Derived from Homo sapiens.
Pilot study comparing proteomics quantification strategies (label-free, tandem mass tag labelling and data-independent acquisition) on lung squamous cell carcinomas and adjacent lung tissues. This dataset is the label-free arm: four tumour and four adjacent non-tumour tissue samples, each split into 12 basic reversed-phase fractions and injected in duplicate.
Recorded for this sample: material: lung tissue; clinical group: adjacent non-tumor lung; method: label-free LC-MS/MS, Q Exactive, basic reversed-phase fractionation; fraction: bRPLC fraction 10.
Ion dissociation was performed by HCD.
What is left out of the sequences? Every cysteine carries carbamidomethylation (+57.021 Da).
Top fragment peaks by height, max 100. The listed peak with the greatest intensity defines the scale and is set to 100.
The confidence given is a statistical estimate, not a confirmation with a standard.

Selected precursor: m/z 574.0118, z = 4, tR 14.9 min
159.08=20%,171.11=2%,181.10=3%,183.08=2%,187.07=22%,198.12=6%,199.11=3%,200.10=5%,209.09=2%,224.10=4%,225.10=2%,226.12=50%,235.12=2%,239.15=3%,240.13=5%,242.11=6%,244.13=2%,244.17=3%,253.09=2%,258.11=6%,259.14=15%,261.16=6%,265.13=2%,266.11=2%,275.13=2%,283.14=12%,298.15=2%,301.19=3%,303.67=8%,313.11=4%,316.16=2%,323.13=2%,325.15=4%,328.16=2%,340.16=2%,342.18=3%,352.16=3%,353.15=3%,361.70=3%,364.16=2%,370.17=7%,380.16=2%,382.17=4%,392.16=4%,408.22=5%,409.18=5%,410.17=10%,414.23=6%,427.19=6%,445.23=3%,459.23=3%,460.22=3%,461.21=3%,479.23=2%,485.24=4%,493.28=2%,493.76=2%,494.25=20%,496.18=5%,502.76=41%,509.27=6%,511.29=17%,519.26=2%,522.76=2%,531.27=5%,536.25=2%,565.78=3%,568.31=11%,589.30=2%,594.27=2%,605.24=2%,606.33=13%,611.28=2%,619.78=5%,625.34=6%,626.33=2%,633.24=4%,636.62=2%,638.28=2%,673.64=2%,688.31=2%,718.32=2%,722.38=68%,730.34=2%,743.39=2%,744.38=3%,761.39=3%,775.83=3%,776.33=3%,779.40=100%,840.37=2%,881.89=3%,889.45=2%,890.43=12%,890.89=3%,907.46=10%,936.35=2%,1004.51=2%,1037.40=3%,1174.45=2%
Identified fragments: 159.08 -> a(2)+, 187.07 -> b(2)+, 244.13 -> y(2)-NH3+, 258.11 -> b(3)+, 261.16 -> y(2)+, 303.67 -> y(5)++, 408.22 -> y(3)+, 509.27 -> y(4)+, 589.30 -> y(5)-NH3+, 606.33 -> y(5)+, 619.78 -> y(10)++, 636.62 -> y(16)+++, 688.31 -> y(11)++, 718.32 -> b(13)++, 730.34 -> b(7)+, 743.39 -> y(6)+, 775.83 -> b(14)++, 776.33 -> b(14)++ 13C
Call: DAAQKTDTSHHDQDHPTFNK (0.99)
Modifications: none
Theoretical neutral mass: 2292.0155 Da
Neutral mass: 2292.018 Da